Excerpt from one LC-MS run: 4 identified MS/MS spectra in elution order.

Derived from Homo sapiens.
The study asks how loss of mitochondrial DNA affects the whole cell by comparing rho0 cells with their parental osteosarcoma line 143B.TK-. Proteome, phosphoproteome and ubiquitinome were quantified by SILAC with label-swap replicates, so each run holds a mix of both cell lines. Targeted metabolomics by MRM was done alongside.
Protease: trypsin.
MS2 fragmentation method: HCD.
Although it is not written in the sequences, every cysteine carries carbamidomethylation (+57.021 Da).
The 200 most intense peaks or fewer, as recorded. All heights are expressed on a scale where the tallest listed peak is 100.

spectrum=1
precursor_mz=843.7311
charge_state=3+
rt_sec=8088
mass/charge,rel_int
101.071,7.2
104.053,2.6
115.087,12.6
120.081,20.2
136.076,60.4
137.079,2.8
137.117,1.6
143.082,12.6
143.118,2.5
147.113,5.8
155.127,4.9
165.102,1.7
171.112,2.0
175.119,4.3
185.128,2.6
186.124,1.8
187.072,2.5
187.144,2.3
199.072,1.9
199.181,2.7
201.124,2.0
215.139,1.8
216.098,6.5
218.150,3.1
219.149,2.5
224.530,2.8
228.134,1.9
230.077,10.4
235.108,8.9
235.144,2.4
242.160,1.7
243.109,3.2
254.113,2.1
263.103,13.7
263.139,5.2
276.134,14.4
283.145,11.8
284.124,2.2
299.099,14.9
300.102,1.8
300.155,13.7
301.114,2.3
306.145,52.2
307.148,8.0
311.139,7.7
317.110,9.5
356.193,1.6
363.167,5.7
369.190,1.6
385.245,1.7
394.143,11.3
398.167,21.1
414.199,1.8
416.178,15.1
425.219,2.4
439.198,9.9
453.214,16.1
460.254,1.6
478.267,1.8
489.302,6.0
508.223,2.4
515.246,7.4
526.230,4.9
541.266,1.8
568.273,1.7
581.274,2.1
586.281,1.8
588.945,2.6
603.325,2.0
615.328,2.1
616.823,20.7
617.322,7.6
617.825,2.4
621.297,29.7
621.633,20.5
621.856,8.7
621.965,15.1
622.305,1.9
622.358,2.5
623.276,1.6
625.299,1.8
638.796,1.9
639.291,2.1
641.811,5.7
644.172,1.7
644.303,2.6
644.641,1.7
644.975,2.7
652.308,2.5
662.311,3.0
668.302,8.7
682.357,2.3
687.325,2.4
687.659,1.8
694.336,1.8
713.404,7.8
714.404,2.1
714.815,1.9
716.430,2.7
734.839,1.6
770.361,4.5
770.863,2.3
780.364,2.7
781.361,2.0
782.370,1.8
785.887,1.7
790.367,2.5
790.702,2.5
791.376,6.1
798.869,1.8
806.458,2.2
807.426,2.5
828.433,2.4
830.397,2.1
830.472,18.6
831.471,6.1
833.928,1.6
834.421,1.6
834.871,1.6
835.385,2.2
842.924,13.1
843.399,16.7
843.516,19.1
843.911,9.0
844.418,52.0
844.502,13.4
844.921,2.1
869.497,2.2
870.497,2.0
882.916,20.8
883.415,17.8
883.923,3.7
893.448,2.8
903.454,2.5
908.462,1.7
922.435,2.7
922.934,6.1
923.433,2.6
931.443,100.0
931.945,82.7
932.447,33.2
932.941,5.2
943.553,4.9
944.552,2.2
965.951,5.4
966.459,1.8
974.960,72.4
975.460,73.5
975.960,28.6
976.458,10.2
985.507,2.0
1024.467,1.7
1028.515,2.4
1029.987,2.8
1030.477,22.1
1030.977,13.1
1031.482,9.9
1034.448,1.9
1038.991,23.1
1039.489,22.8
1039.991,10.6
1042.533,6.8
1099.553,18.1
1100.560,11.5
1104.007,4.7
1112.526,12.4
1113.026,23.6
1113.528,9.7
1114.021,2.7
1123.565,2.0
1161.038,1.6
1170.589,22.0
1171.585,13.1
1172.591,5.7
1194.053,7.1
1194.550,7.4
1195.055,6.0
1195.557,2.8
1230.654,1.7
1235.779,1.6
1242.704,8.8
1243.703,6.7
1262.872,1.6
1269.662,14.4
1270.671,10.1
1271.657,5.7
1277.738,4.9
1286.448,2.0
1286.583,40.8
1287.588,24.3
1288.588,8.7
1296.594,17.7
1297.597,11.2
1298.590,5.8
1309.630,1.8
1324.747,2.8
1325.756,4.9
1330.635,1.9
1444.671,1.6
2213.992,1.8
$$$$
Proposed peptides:
1. [Carbamyl]-VYFQSPPGAAGEGPGGADDEGPVRR, probability 90%
Peak labels:
- Q immonium, 101.071
- a1, 115.087
- F immonium, 120.081
- Y immonium, 136.076
- Y immonium isotope, 137.079
- b1, 143.082
- y1, 175.119
- int(GE), 187.072
- int(QS), 216.098
- int(FQ), 276.134
- int(YF-CO), 283.145
- int(EGP), 284.124
- int(GGAD), 301.114
- b2, 306.145
- b2 isotope, 307.148
- int(YF), 311.139
- int(FQS), 363.167
- int(PGGAD), 398.167
- a3, 425.219
- int(YFQ), 439.198
- b3, 453.214
- int(YFQS), 526.230
- b4, 581.274
- y13++, 641.811
- b5, 668.302
- y6, 713.404
- y6 isotope, 714.404
- y15++, 734.839
- y16++, 770.361
- y16++ isotope, 770.863
- y7, 828.433
- y19++, 882.916
- y19++ isotope, 883.415
- y19++ 2nd isotope, 883.923
- y20-H2O++, 922.435
- y20-NH3++, 922.934
- y20-NH3++ isotope, 923.433
- y20++, 931.443
- y20++ isotope, 931.945
- y20++ 2nd isotope, 932.447
- y20++ 3rd isotope, 932.941
- y21-H2O++, 965.951
- y21-H2O++ isotope, 966.459
- y21++, 974.960
- y21++ isotope, 975.460
- y21++ 2nd isotope, 975.960
- y21++ 3rd isotope, 976.458
- y22-H2O++, 1029.987
- y22-NH3++, 1030.477
- y22-NH3++ isotope, 1030.977
- y22-NH3++ 2nd isotope, 1031.482
- y22++, 1038.991
- y22++ isotope, 1039.489
- y22++ 2nd isotope, 1039.991
- y23-NH3++, 1104.007
- y23++, 1112.526
- y23++ isotope, 1113.026
- y23++ 2nd isotope, 1113.528
- y23++ 3rd isotope, 1114.021
- y24++, 1194.053
- y24++ isotope, 1194.550
- y24++ 2nd isotope, 1195.055
- y24++ 3rd isotope, 1195.557
- b13-H2O, 1286.583
- b13-H2O isotope, 1287.588
- b13-H2O 2nd isotope, 1288.588

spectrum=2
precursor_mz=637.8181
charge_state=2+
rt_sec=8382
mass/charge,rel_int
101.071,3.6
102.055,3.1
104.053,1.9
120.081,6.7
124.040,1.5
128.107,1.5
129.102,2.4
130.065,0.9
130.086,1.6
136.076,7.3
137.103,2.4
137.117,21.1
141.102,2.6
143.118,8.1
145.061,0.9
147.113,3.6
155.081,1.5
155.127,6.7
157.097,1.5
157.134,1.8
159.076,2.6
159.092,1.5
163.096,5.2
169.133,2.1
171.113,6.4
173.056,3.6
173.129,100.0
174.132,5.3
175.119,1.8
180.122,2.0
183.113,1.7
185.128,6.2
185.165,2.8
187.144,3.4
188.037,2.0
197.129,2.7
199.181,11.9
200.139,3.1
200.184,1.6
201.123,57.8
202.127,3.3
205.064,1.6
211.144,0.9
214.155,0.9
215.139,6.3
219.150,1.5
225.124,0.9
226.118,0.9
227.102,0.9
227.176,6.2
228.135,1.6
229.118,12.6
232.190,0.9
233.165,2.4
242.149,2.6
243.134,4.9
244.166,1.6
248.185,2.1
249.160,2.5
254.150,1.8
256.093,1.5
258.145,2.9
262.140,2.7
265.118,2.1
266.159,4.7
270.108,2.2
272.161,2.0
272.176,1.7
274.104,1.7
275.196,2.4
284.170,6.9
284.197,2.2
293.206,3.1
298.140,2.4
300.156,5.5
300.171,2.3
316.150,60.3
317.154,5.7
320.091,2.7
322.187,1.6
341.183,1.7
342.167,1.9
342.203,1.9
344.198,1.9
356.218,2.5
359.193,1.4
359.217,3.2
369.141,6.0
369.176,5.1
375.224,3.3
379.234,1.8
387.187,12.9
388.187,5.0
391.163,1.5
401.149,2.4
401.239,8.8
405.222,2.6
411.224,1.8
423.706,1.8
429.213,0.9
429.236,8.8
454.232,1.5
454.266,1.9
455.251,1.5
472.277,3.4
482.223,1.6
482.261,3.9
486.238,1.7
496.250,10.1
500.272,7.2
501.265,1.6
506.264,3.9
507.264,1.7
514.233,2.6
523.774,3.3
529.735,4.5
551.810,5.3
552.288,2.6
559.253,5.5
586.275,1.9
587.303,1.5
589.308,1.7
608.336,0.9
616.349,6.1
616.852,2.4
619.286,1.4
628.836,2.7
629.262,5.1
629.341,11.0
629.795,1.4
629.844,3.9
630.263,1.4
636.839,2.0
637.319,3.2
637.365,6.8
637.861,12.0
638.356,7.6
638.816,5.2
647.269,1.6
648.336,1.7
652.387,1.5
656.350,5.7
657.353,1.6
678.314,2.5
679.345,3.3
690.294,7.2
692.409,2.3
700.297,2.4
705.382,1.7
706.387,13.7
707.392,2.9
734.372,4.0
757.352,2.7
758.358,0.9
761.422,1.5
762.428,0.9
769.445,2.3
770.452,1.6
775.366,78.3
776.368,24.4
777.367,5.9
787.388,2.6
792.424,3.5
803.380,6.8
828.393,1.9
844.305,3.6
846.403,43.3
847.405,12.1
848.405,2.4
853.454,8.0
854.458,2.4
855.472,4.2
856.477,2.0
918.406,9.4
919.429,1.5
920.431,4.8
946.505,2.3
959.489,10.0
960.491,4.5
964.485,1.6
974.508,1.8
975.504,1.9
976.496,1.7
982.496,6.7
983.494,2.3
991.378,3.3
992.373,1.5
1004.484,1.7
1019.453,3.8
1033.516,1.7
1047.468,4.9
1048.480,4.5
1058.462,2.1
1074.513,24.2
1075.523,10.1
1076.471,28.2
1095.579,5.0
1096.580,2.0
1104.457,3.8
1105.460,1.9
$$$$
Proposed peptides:
1. SLDIAPGDMLDK, probability 99%
Peak labels:
- M immonium, 104.053
- y1-H2O, 129.102
- y1-NH3, 130.086
- int(GD-CO), 145.061
- y1, 147.113
- int(PG), 155.081
- int(IA-CO), 157.134
- int(GD), 173.056
- a2, 173.129
- a2 isotope, 174.132
- b2-H2O, 183.113
- int(IA), 185.128
- b2, 201.123
- b2 isotope, 202.127
- int(APG), 226.118
- int(LD), 229.118
- y2, 262.140
- int(PGD), 270.108
- b3-H2O, 298.140
- int(DIA), 300.156
- b3, 316.150
- b3 isotope, 317.154
- int(LDI), 342.203
- y3, 375.224
- int(PGDM), 401.149
- a4, 401.239
- b4-H2O, 411.224
- y8++, 423.706
- b4, 429.236
- a5, 472.277
- b5-H2O, 482.261
- b5, 500.272
- y4, 506.264
- y4 isotope, 507.264
- int(PGDML), 514.233
- int(PGDMLD), 629.262
- y6, 678.314
- y7-H2O, 757.352
- y7-H2O isotope, 758.358
- y7, 775.366
- y7 isotope, 776.368
- y7 2nd isotope, 777.367
- y8-H2O, 828.393
- y8, 846.403
- y8 isotope, 847.405
- y8 2nd isotope, 848.405
- y9, 959.489
- y9 isotope, 960.491
- y10, 1074.513
- y10 isotope, 1075.523

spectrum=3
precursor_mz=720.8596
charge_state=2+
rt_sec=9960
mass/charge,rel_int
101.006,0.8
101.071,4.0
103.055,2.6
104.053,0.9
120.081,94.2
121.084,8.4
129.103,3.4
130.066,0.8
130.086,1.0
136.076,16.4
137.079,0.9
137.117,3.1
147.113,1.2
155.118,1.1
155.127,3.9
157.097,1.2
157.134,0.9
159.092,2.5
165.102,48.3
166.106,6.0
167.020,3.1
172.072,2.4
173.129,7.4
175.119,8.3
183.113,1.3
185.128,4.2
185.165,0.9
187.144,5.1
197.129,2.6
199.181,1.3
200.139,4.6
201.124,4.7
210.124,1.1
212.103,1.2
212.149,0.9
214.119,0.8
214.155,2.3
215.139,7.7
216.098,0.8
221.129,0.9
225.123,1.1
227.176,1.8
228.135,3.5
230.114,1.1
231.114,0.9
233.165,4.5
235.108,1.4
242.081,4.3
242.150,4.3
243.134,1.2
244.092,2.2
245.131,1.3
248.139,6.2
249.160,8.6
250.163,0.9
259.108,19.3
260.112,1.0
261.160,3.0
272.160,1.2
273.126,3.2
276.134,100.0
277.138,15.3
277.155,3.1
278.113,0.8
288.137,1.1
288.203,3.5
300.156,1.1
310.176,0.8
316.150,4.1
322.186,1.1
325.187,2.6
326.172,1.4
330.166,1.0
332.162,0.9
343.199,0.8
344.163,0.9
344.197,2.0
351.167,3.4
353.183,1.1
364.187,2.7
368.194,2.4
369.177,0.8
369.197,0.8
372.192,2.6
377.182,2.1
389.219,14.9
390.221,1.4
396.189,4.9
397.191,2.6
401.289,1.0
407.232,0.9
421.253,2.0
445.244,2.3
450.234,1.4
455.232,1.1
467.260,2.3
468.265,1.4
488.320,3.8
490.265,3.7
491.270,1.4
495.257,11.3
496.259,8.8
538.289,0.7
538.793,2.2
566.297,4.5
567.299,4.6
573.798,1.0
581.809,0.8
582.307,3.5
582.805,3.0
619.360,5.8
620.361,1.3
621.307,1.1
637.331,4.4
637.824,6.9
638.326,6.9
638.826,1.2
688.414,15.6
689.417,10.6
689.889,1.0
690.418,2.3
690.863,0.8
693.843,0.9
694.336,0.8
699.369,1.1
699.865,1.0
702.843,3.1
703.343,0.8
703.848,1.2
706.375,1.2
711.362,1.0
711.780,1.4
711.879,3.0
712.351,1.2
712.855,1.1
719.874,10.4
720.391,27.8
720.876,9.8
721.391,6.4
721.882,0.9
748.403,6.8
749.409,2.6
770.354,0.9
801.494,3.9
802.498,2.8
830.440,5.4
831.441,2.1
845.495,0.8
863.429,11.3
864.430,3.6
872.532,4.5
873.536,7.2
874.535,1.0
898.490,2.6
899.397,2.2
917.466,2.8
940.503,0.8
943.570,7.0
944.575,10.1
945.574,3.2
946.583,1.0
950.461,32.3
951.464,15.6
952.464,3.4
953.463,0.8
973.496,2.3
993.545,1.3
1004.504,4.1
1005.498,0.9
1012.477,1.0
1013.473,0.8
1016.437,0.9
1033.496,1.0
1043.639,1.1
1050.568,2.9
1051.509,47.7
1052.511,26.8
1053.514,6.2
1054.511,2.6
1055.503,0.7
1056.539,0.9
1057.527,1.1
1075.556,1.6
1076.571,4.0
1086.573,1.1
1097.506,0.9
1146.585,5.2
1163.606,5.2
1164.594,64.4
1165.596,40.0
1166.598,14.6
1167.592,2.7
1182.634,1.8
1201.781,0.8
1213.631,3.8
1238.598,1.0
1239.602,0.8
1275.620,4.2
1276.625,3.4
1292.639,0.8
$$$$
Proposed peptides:
1. FQLTSDEMSLLR isolated at M+1, probability 90%
Peak labels:
- Q immonium, 101.071
- M immonium, 104.053
- F immonium, 120.081
- F immonium isotope, 121.084
- int(SL-CO), 173.129
- y1, 175.119
- int(SL-H2O), 183.113
- int(LT-CO), 187.144
- int(LT-H2O), 197.129
- int(LL-CO), 199.181
- int(SL), 201.124
- int(QL-CO), 214.155
- int(LT), 215.139
- int(LL), 227.176
- int(QL), 242.150
- a2, 248.139
- b2-NH3, 259.108
- b2-NH3 isotope, 260.112
- b2, 276.134
- b2 isotope, 277.138
- y2, 288.203
- int(QLT-H2O), 325.187
- int(MSL), 332.162
- int(QLT), 343.199
- b3-NH3, 372.192
- b3, 389.219
- b3 isotope, 390.221
- y3, 401.289
- y4, 488.320
- b4, 490.265
- b4 isotope, 491.270
- y10-H2O++, 573.798
- y5, 619.360
- y5 isotope, 620.361
- y11-H2O++, 637.824
- y11-H2O++ isotope, 638.326
- y11-H2O++ 2nd isotope, 638.826
- precursor-H2O++, 711.362
- y6, 748.403
- y6 isotope, 749.409
- y7, 863.429
- y7 isotope, 864.430
- y8, 950.461
- y8 isotope, 951.464
- y8 2nd isotope, 952.464
- y8 3rd isotope, 953.463
- y9-H2O, 1033.496
- y9, 1051.509
- y9 isotope, 1052.511
- y9 2nd isotope, 1053.514
- y9 3rd isotope, 1054.511
- y10-H2O, 1146.585
- y10, 1164.594
- y10 isotope, 1165.596
- y10 2nd isotope, 1166.598
- y10 3rd isotope, 1167.592
- y11-NH3, 1275.620
- y11-NH3 isotope, 1276.625

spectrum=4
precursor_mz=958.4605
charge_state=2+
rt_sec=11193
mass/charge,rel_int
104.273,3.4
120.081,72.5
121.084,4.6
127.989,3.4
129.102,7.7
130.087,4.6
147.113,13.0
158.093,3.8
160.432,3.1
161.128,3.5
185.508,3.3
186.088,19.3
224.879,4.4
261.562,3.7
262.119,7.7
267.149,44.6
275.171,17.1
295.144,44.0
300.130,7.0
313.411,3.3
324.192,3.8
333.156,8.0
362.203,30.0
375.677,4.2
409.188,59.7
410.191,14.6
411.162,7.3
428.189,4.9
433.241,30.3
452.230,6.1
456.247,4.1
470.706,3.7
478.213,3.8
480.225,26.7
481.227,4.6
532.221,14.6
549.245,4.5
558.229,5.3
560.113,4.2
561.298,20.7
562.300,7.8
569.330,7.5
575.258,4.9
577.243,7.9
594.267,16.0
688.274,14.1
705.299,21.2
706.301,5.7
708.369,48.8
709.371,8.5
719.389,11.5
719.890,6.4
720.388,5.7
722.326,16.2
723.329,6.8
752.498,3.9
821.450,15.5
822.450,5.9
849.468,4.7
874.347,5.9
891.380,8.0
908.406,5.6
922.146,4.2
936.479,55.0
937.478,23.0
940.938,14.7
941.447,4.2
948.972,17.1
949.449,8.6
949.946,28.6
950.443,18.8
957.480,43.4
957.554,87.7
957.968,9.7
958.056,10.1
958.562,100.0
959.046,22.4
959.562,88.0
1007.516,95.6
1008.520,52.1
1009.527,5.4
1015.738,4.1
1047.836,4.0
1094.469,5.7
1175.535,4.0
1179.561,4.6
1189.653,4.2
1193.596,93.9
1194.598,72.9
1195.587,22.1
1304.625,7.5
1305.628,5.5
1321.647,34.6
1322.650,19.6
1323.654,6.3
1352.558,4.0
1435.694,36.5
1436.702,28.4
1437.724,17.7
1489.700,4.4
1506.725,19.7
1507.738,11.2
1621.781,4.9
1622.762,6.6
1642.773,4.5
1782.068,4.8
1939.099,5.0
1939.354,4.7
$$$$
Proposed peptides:
1. FFNANQWADIFQASGAK isolated at M+1, probability 90%
Peak labels:
- F immonium, 120.081
- F immonium isotope, 121.084
- y1-H2O, 129.102
- y1-NH3, 130.087
- y1, 147.113
- int(NA-CO), 158.093
- int(NA), 186.088
- int(FN), 262.119
- a2, 267.149
- y3, 275.171
- b2, 295.144
- int(NAN), 300.130
- int(FNA), 333.156
- y4, 362.203
- b3, 409.188
- b3 isotope, 410.191
- int(NANQ), 428.189
- y5, 433.241
- a4, 452.230
- b4, 480.225
- b4 isotope, 481.227
- y6, 561.298
- y6 isotope, 562.300
- b5-NH3, 577.243
- b5, 594.267
- b6-NH3, 705.299
- b6-NH3 isotope, 706.301
- y7, 708.369
- y7 isotope, 709.371
- b6, 722.326
- b6 isotope, 723.329
- y8, 821.450
- y8 isotope, 822.450
- b7-NH3, 891.380
- b7, 908.406
- y9, 936.479
- y9 isotope, 937.478
- precursor-NH3++, 949.449
- precursor-NH3++ isotope, 949.946
- precursor-NH3++ 2nd isotope, 950.443
- y10, 1007.516
- y10 isotope, 1008.520
- y10 2nd isotope, 1009.527
- b9, 1094.469
- y11, 1193.596
- y11 isotope, 1194.598
- y12-NH3, 1304.625
- y12-NH3 isotope, 1305.628
- y12, 1321.647
- y12 isotope, 1322.650
- y12 2nd isotope, 1323.654
- y13, 1435.694
- y13 isotope, 1436.702
- y14-NH3, 1489.700
- y14, 1506.725
- y14 isotope, 1507.738